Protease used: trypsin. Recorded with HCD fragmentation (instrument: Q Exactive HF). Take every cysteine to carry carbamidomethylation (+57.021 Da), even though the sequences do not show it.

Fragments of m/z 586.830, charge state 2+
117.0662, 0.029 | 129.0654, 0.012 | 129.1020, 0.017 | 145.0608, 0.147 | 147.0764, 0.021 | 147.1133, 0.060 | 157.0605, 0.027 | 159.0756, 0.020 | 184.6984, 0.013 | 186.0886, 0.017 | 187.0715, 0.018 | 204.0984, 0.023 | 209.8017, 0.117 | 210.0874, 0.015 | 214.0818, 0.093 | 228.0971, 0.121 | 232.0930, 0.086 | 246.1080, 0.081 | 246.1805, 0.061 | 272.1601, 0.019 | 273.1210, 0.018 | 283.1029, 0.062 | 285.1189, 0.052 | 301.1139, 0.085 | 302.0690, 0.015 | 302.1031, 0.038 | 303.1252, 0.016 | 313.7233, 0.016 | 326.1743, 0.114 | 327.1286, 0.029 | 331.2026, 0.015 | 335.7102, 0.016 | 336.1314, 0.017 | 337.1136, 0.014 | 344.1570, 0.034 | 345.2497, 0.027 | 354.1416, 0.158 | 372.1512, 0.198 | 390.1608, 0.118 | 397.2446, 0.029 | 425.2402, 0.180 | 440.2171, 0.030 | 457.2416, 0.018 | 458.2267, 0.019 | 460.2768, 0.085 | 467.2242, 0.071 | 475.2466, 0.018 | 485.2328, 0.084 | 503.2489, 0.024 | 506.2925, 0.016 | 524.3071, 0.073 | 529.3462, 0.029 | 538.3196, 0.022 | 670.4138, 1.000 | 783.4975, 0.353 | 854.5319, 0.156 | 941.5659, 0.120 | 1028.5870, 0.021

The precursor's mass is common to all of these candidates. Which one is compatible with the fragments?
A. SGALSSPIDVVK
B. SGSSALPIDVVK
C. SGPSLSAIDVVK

(B)
The b and y ions that match come to 9 for A, 13 for B and 6 for C.

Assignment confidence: firm, 99%
Peak annotations:
a2: 117.0662
y1-H2O: 129.1020
b2: 145.0608
y1: 147.1133
int. SA: 159.0756
a3: 204.0984
b3-H2O: 214.0818
int. SSA-H2O: 228.0971
b3: 232.0930
int. SSA: 246.1080
y2: 246.1805
int. SAL: 272.1601
b4-H2O: 301.1139
y6^2: 335.7102
y3: 345.2497
b5-H2O: 372.1512
b5: 390.1608
int. PIDV: 425.2402
y4: 460.2768
b6-H2O: 485.2328
b6: 503.2489
y10-NH3^2: 506.2925
int. PIDVV: 524.3071
y6: 670.4138
y7: 783.4975
y8: 854.5319
y9: 941.5659